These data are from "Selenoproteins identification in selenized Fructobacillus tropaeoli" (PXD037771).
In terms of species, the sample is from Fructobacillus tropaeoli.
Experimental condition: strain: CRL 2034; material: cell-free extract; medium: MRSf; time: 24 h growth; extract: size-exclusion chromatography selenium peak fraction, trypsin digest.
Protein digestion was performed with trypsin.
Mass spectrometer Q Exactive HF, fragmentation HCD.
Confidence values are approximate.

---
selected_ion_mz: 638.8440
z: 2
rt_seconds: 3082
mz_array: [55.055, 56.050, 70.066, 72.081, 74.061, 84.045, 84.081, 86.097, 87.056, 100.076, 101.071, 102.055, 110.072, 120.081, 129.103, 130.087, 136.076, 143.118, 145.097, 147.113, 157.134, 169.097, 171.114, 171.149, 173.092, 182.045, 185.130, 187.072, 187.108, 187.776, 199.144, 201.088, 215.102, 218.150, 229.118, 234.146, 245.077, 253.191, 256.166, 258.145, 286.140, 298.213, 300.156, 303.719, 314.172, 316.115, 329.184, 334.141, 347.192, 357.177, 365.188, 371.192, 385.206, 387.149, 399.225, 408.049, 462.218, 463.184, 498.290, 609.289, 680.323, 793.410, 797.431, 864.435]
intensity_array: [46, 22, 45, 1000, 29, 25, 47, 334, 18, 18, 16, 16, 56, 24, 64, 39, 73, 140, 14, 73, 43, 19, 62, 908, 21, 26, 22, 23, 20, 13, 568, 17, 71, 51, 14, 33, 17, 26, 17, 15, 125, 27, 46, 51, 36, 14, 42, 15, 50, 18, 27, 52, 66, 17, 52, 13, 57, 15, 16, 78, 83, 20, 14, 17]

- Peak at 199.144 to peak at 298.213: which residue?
  It works out to 99.069, which fits valine (V) (residue mass 99.068).

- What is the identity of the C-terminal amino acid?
  Lysine (K).

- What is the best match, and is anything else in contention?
  VVVDALAFDEAK
Confidence in the match: very high

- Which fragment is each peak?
  147.113 y1, 218.150 y2, 347.192 y3, 462.218 y4, 609.289 y5, 680.323 y6, 793.410 y7, 199.144 b2, 298.213 b3, 129.103 y1-H2O, 130.087 y1-NH3, 329.184 y3-H2O, 171.149 a2, 157.134 AL-CO internal, 173.092 EA-CO internal, 185.130 AL internal, 187.072 DA internal, 187.108 VD-CO internal, 201.088 EA internal, 215.102 VD internal, 245.077 DE internal, 256.166 ALA internal, 286.140 VDA internal, 300.156 DAL internal, 314.172 VVD internal, 316.115 DEA internal, 334.141 AFD internal, 371.192 DALA internal, 385.206 VVDA internal, 399.225 VDAL internal, 463.184 AFDE internal, 72.081 immonium V, 84.045 immonium E-H2O, 84.081 immonium K-NH3, 86.097 immonium L/I, 102.055 immonium E, 120.081 immonium F

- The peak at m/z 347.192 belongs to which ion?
  m/z 347.192 is labelled y3, which refers to the last 3 residues (EAK), charge 1+.